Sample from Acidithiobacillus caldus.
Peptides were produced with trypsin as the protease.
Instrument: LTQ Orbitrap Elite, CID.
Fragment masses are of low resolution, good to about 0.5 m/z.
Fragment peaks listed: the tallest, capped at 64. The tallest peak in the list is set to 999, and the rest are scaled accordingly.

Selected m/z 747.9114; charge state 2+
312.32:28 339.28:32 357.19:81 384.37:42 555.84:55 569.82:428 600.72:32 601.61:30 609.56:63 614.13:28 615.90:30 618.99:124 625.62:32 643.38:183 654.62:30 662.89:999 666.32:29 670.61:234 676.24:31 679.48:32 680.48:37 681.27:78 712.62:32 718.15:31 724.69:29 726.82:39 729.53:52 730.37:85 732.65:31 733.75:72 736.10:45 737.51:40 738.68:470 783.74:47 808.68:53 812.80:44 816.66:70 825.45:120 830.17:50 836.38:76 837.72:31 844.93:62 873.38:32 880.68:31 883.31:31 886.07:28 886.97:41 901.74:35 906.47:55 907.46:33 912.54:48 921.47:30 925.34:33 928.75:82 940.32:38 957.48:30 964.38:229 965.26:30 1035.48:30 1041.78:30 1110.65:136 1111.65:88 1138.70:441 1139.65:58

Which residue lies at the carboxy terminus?
It is arginine (R).

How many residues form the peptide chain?
Number of residues: 12.

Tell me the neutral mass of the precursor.
1493.808 Da, which is the difference m/z − 1.00728 multiplied by 2.

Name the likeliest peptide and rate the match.
AVWPEELPLWVR
Reliability: 99%
Next best: none close

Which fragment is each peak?
y10++ = 662.89, parent-H2O++ = 738.68, y9+ = 1138.70, y9++ = 569.82, y5+ = 670.61, b7+ = 825.45, b3+ = 357.19, y9+ iso1 = 1139.65, y7+ = 912.54, b3-H2O+ = 339.28, b9+ = 1035.48

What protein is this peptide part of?
Oxidoreductase (BAE27_15520, A0A1E7Z0X8), residues 220 to 231; it is shared, with other genes numbering 1.

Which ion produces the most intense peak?
m/z 662.89 = y10++; the last 10 residues (WPEELPLWVR), charge 2+.

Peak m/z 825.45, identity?
m/z: 825.45 | Ion: b7+ | Description: the first 7 residues (AVWPEEL), charge 1+

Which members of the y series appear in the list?
y5, y7, y9 and y10.